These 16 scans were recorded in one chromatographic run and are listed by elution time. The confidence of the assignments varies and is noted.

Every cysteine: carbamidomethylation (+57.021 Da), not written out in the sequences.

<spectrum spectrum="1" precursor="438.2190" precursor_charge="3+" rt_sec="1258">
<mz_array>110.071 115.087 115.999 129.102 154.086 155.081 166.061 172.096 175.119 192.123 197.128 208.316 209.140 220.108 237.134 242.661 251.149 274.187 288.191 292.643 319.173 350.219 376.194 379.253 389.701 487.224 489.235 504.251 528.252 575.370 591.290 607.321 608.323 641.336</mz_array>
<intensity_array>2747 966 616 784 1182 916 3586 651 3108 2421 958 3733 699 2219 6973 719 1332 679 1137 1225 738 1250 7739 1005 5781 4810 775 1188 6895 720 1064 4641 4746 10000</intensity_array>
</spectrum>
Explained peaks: nothing assigned
Assignment: unassigned

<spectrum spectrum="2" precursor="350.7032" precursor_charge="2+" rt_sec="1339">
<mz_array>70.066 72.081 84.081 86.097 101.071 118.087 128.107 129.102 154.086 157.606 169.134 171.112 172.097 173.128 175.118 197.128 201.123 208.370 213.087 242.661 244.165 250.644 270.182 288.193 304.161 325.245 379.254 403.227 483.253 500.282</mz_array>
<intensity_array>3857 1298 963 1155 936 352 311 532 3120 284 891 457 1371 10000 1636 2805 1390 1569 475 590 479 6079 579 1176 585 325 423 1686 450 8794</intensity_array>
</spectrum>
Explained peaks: nothing assigned
Assignment: no peptide assigned

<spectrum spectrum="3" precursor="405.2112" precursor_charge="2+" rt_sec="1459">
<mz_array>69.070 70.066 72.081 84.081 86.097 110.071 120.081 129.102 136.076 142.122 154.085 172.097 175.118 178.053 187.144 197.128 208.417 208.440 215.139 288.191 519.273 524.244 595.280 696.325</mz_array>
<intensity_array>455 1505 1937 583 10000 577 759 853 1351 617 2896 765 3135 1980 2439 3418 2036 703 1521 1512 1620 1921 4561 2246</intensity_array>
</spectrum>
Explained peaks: [(175.118, "y1"), (524.244, "y4"), (595.280, "y5"), (696.325, "y6"), (215.139, "b2"), (197.128, "b2-H2O"), (187.144, "a2"), (86.097, "imm(L/I)"), (136.076, "imm(Y)")]
Assignment: ITAYADR
ID confidence: high, 85%
PTMs: none | Matched intensity: 62%

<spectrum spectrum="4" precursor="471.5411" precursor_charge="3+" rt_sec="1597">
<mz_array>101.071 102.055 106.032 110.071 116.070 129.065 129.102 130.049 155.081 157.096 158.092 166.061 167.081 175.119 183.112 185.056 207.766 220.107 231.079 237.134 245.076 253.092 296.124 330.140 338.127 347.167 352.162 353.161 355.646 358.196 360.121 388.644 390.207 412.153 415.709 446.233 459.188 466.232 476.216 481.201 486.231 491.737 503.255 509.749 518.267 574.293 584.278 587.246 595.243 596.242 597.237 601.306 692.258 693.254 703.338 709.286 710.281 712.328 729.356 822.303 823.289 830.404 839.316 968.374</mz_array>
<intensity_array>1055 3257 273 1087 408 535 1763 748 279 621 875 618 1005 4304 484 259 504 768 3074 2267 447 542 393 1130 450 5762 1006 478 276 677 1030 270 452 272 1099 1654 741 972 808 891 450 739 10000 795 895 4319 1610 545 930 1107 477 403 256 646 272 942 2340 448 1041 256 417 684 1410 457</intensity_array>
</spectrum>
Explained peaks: nothing assigned
Assignment: none found
Some peaks fit a peptide that may have been co-isolated: VHDENNEAGVGDR (3+, m/z 471.21): y1 175.119, b2 237.134, y3 347.167, b3 352.162, y4 446.233, b4 481.201, y5 503.255, y6 574.293, b5 595.243, y7 703.338, b6 709.286

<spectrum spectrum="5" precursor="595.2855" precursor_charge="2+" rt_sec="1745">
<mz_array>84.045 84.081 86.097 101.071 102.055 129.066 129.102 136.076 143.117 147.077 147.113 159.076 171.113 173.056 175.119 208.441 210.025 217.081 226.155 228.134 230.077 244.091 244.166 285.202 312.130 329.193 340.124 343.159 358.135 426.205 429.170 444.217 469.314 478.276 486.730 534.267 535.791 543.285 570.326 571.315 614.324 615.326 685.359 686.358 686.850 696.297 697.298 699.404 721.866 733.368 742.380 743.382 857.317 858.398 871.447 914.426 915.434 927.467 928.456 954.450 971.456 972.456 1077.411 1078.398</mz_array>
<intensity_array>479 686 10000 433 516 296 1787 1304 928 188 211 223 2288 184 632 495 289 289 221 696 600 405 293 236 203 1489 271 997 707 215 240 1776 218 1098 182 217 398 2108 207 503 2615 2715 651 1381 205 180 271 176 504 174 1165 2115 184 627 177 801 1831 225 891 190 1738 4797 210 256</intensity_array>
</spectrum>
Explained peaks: nothing assigned
Assignment: none found

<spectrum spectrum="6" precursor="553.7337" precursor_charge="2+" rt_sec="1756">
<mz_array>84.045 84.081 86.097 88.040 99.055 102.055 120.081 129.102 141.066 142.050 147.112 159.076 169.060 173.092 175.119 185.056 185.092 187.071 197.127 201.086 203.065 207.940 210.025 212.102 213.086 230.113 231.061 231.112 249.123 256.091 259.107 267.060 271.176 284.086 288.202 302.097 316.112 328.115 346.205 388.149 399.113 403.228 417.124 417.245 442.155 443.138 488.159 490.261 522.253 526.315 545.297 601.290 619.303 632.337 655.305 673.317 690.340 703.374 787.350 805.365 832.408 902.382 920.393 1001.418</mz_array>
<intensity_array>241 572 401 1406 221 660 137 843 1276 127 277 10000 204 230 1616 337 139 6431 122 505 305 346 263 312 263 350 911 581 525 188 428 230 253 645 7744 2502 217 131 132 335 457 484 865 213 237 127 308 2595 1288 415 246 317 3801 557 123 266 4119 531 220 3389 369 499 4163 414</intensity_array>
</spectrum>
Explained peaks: nothing assigned
Assignment: unassigned

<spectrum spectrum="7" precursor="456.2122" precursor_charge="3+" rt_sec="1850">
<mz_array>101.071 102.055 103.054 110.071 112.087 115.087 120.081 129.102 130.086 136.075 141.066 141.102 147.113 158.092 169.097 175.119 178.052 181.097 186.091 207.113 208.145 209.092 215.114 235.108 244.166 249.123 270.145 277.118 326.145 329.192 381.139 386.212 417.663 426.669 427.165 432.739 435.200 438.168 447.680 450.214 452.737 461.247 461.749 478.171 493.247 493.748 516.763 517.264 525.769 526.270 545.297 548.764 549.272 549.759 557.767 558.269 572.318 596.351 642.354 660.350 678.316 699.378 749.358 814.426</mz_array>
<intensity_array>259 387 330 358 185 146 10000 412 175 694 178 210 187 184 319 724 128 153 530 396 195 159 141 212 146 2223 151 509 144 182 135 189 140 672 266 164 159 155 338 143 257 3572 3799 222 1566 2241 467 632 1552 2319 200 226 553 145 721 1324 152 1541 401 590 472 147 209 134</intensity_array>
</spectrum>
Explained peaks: nothing assigned
Assignment: not identified

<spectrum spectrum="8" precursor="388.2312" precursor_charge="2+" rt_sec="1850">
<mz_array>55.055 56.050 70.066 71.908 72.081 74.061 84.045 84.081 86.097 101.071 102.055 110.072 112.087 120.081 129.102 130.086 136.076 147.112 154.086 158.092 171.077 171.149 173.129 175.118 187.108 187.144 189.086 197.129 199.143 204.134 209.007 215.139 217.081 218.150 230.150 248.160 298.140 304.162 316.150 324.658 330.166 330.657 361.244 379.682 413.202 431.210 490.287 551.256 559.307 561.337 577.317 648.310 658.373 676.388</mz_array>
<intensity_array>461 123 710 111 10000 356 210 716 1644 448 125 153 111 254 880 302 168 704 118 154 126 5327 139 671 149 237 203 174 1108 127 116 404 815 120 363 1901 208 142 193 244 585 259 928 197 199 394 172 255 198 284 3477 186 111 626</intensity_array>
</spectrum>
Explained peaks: [(147.112, "y1"), (248.160, "y2"), (361.244, "y3"), (215.139, "b2"), (129.102, "y1-H2O"), (130.086, "y1-NH3"), (230.150, "y2-H2O"), (197.129, "b2-H2O"), (187.144, "a2"), (74.061, "imm(T)"), (84.045, "imm(E-H2O)"), (84.081, "imm(K-NH3)"), (86.097, "imm(L/I)"), (102.055, "imm(E)")]
Assignment: LTEAITK
ID confidence: low, 55%

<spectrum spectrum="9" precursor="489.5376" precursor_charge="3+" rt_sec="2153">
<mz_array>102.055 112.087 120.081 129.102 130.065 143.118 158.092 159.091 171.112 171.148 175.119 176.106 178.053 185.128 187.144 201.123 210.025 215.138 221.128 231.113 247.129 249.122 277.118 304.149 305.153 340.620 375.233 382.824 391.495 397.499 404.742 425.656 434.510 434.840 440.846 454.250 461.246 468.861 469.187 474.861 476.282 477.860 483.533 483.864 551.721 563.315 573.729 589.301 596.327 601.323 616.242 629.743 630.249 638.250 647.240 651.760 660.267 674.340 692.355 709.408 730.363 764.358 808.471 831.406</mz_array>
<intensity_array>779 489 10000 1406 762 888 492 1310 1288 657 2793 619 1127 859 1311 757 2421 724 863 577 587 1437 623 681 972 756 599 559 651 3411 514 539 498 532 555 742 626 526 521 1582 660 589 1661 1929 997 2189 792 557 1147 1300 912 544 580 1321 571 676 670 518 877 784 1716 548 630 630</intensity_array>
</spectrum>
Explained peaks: nothing assigned
Assignment: not identified

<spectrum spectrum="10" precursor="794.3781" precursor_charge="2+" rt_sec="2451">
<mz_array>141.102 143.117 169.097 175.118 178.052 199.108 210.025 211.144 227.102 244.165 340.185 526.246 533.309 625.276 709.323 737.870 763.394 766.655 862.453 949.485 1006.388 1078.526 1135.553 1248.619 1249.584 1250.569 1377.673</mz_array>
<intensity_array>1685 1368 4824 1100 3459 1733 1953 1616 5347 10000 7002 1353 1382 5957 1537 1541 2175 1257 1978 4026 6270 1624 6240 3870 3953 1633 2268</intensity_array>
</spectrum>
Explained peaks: nothing assigned
Assignment: unassigned

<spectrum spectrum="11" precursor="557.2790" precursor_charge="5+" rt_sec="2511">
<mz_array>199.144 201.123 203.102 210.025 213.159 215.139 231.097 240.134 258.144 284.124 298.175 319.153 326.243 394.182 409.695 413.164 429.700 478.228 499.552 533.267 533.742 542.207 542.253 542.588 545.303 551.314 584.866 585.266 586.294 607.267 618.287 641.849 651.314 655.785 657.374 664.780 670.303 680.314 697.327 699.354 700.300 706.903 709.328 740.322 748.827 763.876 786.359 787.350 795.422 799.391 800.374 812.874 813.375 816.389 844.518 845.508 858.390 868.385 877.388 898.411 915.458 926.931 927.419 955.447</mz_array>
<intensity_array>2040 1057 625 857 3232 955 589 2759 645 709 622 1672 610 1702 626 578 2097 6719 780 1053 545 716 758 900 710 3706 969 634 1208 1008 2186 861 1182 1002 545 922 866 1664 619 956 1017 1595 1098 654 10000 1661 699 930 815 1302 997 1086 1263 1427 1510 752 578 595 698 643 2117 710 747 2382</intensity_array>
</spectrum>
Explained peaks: nothing assigned
Assignment: unassigned

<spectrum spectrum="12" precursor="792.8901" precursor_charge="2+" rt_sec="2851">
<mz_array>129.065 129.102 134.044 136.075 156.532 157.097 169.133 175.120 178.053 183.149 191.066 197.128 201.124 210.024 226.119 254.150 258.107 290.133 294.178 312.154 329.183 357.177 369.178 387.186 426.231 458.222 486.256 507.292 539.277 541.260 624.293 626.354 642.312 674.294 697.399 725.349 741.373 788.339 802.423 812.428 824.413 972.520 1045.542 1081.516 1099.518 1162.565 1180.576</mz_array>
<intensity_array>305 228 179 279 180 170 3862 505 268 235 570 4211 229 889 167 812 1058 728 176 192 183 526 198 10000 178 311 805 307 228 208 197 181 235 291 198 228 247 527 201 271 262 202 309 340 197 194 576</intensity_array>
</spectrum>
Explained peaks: nothing assigned
Assignment: unknown

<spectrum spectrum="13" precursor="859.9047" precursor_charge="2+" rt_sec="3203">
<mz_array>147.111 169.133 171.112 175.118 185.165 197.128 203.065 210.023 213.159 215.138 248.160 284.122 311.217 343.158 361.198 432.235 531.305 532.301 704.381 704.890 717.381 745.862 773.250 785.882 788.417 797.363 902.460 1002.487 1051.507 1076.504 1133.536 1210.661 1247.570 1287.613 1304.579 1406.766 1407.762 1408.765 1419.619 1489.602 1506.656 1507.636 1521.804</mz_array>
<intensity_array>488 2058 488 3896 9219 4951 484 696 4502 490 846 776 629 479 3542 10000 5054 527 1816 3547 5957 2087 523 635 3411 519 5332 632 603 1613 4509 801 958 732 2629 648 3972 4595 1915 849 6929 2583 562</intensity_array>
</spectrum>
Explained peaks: nothing assigned
Assignment: unknown

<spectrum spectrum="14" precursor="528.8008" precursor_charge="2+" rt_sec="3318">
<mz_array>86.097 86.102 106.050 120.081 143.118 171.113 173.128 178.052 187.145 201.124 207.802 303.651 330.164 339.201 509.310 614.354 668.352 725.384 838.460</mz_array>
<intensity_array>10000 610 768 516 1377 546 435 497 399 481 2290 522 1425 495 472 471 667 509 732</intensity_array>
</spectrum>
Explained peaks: [(106.050, "y1"), (614.354, "y7"), (330.164, "b3"), (668.352, "b7"), (838.460, "b9"), (201.124, "y2-H2O"), (187.145, "a2"), (143.118, "internal LG-CO"), (171.113, "internal LG"), (339.201, "internal LPGA"), (86.097, "imm(L/I)")]
Assignment: ITDLPGALGLS
ID confidence: high, 85%
PTMs: none | Matched intensity: 75%

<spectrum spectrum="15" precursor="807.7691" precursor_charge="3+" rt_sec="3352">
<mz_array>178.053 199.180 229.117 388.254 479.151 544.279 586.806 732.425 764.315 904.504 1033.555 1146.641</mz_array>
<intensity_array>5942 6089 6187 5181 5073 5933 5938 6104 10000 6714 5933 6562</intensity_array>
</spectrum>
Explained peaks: [(732.425, "y7"), (904.504, "y9"), (1033.555, "y10"), (1146.641, "y11"), (199.180, "a2")]
Assignment: LIASENYVSQAVLEATGTVLTNK
ID confidence: low, 60%

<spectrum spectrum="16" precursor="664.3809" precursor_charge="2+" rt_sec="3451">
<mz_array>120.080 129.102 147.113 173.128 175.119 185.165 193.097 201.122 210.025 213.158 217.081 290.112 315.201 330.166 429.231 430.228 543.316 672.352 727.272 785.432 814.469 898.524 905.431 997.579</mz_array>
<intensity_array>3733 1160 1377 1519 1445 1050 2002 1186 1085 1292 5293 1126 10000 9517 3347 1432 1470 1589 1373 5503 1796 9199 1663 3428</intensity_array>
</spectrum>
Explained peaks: nothing assigned
Assignment: not identified

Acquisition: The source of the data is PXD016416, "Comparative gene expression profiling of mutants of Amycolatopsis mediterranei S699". Sample: Amycolatopsis mediterranei S699. Sample conditions: material: cells. Peptides were generated by digestion with trypsin. Run on Q Exactive.